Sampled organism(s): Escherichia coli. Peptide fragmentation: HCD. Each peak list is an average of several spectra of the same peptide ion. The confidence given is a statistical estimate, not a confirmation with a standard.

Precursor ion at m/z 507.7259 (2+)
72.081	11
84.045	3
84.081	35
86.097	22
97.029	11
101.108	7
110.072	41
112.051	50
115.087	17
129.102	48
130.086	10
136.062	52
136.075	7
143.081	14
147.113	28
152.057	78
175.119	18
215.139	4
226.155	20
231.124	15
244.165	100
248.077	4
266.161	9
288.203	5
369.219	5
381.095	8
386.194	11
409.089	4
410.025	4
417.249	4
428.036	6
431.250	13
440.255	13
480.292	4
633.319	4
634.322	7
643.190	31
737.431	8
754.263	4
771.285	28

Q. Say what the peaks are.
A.
- 147.113: y1+
- 244.165: y2+
- 266.161: b2+
- 771.285: b5+
- 129.102: y1-H2O+
- 130.086: y1-NH3+
- 226.155: y2-H2O+
- 754.263: b5-NH3+
- 101.108: a1+
- 643.190: internal HY(ph)FD
- 84.081: imm(K-NH3)
- 110.072: imm(H)
- 136.075: imm(Y)

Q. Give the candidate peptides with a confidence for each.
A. KHY(ph)FDPK, 0.99

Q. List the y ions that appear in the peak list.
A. y1 and y2.

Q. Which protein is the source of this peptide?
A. Dihydrolipoyl dehydrogenase (lpdA, P0A9P0), residues 339 to 345.

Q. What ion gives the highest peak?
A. The ion at m/z 244.165 is y2+, corresponding to the last 2 residues (PK), charge 1+.

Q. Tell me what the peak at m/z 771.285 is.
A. m/z 771.285 corresponds to b5+, i.e. the first 5 residues (KHYFD), charge 1+.